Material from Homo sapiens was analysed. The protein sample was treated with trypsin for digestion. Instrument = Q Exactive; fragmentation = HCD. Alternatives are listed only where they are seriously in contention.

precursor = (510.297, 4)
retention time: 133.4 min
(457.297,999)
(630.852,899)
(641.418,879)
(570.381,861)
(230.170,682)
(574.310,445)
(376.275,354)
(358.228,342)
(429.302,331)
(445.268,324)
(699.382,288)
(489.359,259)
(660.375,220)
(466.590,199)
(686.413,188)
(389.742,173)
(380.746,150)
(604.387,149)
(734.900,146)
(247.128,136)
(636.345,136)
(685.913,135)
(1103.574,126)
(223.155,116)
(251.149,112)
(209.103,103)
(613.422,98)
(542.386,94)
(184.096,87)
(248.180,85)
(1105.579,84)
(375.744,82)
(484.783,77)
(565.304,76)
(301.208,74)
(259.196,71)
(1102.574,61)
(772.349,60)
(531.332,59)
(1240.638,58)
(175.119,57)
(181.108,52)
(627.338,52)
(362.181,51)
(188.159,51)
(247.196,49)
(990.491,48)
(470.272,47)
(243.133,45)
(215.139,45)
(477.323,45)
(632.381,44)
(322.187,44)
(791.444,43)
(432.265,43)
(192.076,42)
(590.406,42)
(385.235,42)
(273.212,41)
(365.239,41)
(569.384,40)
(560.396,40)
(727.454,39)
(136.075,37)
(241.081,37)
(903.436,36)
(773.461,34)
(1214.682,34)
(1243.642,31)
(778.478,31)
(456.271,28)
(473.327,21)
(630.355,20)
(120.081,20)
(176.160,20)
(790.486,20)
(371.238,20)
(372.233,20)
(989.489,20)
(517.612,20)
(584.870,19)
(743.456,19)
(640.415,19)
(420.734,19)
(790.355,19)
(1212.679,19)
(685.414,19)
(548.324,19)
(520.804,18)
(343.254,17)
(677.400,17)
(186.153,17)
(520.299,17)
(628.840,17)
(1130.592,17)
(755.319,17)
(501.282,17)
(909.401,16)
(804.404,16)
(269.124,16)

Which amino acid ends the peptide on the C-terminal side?
K (lysine).

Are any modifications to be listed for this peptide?
The answer is yes: a TMT 6/10/11-plex tag on the N-terminus and a TMT 6/10/11-plex tag on K14.

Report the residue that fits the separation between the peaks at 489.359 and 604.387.
Gap: 115.028 | Match: aspartate (D) | Residue mass: 115.027

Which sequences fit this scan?
[TMT6plex]-AGVLAHLEEERDLK[TMT6plex] [99%]

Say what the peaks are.
y1 +K[TMT6plex] at 376.275 | y2 +L at 489.359 | y3 +D at 604.387 | y4^2 +R at 380.746 | y5^2 +E at 445.268 | y7^2 +EE at 574.310 | y8^2 +L at 630.852 | y9^2 +H at 699.382 | y9^3 at 466.590 | y10^2 +A at 734.900 | y11^2 +L at 791.444 | b1 +[TMT6plex]-A at 301.208 | b2 +G at 358.228 | b3 +V at 457.297 | b4 +L at 570.381 | b5 +A at 641.418 | b6 +H at 778.478 | b6^2 at 389.742 | y4-17 at 743.456 | y4-17^2 at 372.233 | y7-17 at 1130.592 | y7-18^2 at 565.304 | a1 at 273.212 | a3 at 429.302 | a4 at 542.386 | a5 at 613.422 | internal AH-28 at 181.108 | internal AH at 209.103 | internal LE-28 at 215.139 | internal HL-28 at 223.155 | internal LE at 243.133 | internal HL at 251.149 | internal LAH at 322.187 | tag ion at 230.170

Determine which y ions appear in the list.
y1, y2, y3, y4, y5, y7, y8, y9, y10 and y11.

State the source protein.
Myosin-10 (MYH10, P35580), residues 772 to 785; it is shared, with other genes numbering 1.